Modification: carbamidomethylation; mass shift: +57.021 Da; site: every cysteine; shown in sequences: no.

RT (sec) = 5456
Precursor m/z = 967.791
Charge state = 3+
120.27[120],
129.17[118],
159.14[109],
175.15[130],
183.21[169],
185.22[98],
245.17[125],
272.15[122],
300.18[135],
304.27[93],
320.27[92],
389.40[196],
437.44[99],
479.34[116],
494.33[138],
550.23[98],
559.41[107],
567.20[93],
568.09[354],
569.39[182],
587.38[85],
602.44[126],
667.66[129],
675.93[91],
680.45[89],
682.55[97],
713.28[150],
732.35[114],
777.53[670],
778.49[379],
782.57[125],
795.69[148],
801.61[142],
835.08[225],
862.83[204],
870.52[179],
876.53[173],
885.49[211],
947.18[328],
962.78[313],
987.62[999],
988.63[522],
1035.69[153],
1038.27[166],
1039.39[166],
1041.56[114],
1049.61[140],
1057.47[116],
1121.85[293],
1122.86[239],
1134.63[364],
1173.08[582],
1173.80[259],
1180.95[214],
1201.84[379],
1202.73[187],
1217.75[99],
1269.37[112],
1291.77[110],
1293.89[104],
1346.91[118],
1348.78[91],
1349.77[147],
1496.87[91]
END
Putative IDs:
#1 LVHEPSGYFGDFFDGVM[+15.9949]PLPENYRV | 0.90
Mods: oxidation on M17
Elemental formula: C135H189N31O39S
Monoisotopic mass: 2900.3480 Da
Intensity explained: 37%
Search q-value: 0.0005
Observed mass: 2900.351 Da
Order taken from the database: L1-E4, P5-F12, D14-G15, P18-L19, E21-N22, Y23-V25
Annotation: y_3 at 437.44, y_5 at 680.45, y_6 at 777.53, y_6(2+) at 389.40, y_8 at 987.62, y_8(2+) at 494.33, y_9 at 1134.63, y_9(2+) at 568.09, b_4 at 479.34, b_12 at 1349.77, b_13 at 1496.87, b_15(2+) at 835.08, a_2 at 185.22, Imm-F at 120.27, y_6 iso1 at 778.49, y_8 iso1 at 988.63

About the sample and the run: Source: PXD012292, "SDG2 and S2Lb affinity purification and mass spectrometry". Organism(s): Arabidopsis thaliana. Sample conditions: material: seedlings; time: 10 days old. For digestion, trypsin was used. What were the spectra measured on? Orbitrap Fusion. Low-resolution MS/MS; allow 0.5 m/z on fragment masses.